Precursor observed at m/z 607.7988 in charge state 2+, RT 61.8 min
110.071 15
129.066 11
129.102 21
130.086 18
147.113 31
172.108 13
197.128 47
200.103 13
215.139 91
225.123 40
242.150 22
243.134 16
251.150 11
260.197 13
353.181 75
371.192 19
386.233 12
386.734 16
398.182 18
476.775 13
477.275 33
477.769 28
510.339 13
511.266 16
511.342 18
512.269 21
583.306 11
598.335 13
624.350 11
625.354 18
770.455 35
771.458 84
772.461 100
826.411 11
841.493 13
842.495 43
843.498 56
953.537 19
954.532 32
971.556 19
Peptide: TGMVVLSYGC(+57.02)K
Estimated confidence: low, 60%
Not ruled out: KSFSMNEMIK (very low, 5%)
Observed mass: 1213.583 Da
Interpreted peaks (best match):
y1+ 147.113
y1-H2O+ 129.102
y1-NH3+ 130.086
y7+ 826.411
Further peaks fit a co-eluting peptide: ELQAPYHLLK, 2+, precursor 606.34. Ions: b2+ 243.134, y2+ 260.197, b3+ 371.192, y4+ 510.339, y6+ 770.455, y7+ 841.493

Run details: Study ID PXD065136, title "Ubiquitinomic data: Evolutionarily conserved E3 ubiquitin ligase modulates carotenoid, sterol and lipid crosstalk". Source organism: Phaffia rhodozyma. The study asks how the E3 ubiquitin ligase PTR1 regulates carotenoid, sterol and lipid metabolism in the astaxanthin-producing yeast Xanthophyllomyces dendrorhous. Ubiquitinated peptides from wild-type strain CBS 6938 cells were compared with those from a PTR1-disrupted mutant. Enzymatic digestion was performed using trypsin. Fragmentation: HCD; instrument: Q Exactive HF-X.